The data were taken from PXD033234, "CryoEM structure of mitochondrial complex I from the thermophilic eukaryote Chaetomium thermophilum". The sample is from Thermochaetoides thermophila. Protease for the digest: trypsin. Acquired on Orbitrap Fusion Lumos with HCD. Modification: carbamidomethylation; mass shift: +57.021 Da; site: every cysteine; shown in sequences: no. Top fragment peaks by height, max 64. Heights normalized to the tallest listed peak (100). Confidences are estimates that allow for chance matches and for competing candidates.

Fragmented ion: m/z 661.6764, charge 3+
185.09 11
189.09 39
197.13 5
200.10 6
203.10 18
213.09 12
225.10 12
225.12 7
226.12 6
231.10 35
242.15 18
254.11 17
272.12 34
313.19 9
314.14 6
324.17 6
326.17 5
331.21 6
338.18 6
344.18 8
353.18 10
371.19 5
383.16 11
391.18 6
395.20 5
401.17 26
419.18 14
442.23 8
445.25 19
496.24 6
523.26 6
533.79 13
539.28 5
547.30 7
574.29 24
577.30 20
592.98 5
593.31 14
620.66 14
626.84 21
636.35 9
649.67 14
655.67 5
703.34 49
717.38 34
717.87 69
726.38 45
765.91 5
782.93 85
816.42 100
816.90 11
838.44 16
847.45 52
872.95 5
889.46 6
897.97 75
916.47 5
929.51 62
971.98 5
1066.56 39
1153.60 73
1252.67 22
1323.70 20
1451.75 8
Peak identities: y3 +GVR at 331.21, y4 +N at 445.25, y5 +E at 574.29, y6 +E at 703.34, y7 +I at 816.42, y8 +I at 929.51, y9 +H at 1066.56, y9++ at 533.79, y10 +S at 1153.60, y10++ at 577.30, y11 +V at 1252.67, y11++ at 626.84, y12 +A at 1323.70, y13 +Q at 1451.75, y13++ at 726.38, y14++ +I at 782.93, y15++ +E at 847.45, y16++ +T at 897.97, b2 +ST at 189.09, b4 +TE at 419.18, y13-H2O++ at 717.38, y13-NH3++ at 717.87, y15-H2O++ at 838.44, y16-NH3++ at 889.46, b3-H2O at 272.12, b4-H2O at 401.17, a4 at 391.18, precursor-H2O+++ at 655.67, int(TT-H2O) at 185.09, int(QA) at 200.10, int(TT) at 203.10, int(TE-H2O) at 213.09, int(SH) at 225.10, int(TE) at 231.10, int(IQ) at 242.15, int(IQA) at 313.19, int(VSH) at 324.17, int(TEI-H2O) at 326.17, int(SHI) at 338.18, int(TEI) at 344.18, int(EIQ-H2O) at 353.18, int(EIQ) at 371.19, int(AVSH) at 395.20, int(EIQA) at 442.23
Proposed sequence: STTEIQAVSHIIEENGVR, probability 0.99
Theoretical neutral mass: 1982.0069 Da | Precursor mass error: +0.2 ppm | Explained intensity: 88% | Cleavages seen: 14 of 17 | Protein's organism: Chaetomium thermophilum | Observed mass: 1982.007 Da